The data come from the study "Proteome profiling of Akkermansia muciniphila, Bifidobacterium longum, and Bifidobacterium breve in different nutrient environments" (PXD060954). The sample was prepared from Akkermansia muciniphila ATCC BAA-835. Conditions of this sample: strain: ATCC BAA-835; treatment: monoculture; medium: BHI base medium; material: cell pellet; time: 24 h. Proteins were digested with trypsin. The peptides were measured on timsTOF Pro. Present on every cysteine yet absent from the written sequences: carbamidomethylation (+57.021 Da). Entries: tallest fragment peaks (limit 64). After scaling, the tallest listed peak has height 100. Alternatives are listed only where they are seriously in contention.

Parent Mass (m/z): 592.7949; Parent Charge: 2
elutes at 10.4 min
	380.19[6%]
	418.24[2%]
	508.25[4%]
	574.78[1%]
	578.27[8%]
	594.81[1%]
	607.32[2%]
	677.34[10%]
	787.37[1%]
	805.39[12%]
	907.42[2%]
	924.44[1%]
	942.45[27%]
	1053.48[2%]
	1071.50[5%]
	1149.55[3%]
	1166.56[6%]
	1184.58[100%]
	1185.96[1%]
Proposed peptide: LEHQVCGSVR
Assignment confidence: secure
Formula: C48H81N17O16S | Theoretical neutral mass: 1183.5768 Da | Error: -1.3 ppm | Bonds covered: 6 of 9 | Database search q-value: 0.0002 | Taxon: Akkermansia muciniphila | Cleavage: one end was not made by the enzyme
Labelled peaks: 418.24 (y4), 578.27 (y5), 677.34 (y6), 805.39 (y7), 942.45 (y8), 1071.50 (y9), 380.19 (b3), 508.25 (b4), 607.32 (b5), 924.44 (y8-H2O), 1053.48 (y9-H2O), 1184.58 (precursor)